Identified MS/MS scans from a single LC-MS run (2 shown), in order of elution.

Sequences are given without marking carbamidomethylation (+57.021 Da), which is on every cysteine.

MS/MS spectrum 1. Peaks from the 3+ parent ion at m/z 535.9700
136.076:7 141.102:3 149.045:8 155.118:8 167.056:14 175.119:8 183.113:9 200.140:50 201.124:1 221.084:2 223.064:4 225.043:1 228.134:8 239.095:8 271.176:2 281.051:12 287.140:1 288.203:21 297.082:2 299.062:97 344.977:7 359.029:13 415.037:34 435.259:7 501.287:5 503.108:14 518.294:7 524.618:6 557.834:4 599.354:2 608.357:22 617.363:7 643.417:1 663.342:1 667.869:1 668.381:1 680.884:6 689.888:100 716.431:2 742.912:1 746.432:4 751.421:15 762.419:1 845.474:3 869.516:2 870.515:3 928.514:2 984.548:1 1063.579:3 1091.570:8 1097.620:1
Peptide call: NIYTIREVVTEIR, probability 0.99
Modifications: none
Monoisotopic mass: 1604.8886 Da
Explained intensity: 49%
Bond coverage: 11 of 12
Source protein: RNA-binding protein NOB1 (NOB1, Q9ULX3)
Residues the ladder does not order: T10-E11
What each peak is:
136.08  imm(Y)
175.12  y1
183.11  VT-H2O internal
200.14  a2
201.12  VT internal
228.13  b2
271.18  y2-NH3
288.20  y2
501.29  y8++
518.29  y4
557.83  y9++
599.35  y5-H2O
608.36  y10++
617.36  y5
680.88  y11-H2O++
689.89  y11++
716.43  y6
746.43  y12++
845.47  y7
984.55  y8-NH3

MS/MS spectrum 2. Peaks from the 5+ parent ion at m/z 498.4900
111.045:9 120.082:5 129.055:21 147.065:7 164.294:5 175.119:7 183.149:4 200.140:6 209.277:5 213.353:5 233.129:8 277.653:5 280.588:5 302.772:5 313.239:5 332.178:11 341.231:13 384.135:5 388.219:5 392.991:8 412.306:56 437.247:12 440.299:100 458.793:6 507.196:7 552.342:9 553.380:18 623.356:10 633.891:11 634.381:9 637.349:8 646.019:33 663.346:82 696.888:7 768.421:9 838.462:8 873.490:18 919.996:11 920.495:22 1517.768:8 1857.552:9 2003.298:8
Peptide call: RLAVLPYELRFKEPLPEYVR, probability 0.90
Modifications: none
Monoisotopic mass: 2487.4002 Da
Explained intensity: 66%
Bond coverage: 9 of 19
Source protein: RNA-binding protein NOB1 (NOB1, Q9ULX3)
Residues the ladder does not order: R1-A3, E8-E13, P14-L15, P16-E17, Y18-V19
What each peak is:
120.08  imm(F)
175.12  y1
313.24  a3
332.18  y5++
341.23  b3
412.31  a4
437.25  y3
440.30  b4
553.38  b5
646.02  y15+++
663.35  y5
838.46  y13++
873.49  y7
920.00  y14++
920.50  y14++ isotope

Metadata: The sample was taken from Homo sapiens. The proteins had been digested by trypsin. Fragmentation type: HCD.